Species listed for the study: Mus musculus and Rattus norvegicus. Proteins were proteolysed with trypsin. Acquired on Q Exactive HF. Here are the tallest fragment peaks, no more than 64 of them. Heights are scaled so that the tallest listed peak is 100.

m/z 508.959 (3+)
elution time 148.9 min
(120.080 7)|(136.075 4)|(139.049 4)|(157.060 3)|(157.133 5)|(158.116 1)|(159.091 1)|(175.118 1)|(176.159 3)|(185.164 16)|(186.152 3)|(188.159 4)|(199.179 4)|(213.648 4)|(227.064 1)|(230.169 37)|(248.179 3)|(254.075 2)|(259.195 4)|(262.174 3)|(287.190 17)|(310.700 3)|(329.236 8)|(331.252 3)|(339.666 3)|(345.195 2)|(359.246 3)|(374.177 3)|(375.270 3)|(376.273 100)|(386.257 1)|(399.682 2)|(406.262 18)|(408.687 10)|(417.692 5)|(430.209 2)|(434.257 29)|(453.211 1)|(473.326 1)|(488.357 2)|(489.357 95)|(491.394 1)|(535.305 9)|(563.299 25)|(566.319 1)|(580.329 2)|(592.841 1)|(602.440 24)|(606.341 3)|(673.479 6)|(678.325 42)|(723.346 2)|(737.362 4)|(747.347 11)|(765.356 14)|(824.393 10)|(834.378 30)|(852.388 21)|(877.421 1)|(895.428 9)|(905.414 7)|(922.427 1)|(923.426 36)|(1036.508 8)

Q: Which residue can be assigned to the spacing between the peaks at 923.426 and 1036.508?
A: Spacing 113.082 -> leucine or isoleucine (L/I), residue mass 113.084.

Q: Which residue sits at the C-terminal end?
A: Lysine, symbol K.

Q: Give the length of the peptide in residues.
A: Residue count: 10.

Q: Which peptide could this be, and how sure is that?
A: [+229.1629]-GFEDSSALLK[+229.1629] [confident, 99%]

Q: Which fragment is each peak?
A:
y1	376.273
y2	489.357
b4	678.325
whole tag	230.169
b7	923.426
b6-H2O	834.378
b2	434.257
b3	563.299
y3	602.440
b6	852.388
a2	406.262
b1	287.190
b5	765.356
b5-H2O	747.347
a6	824.393
a7	895.428
a3	535.305
b8	1036.508
imm(F)	120.080
b7-H2O	905.414
y4	673.479
a5	737.362
a1	259.195
y1-NH3	359.246

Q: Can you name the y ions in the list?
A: y1, y2, y3 and y4.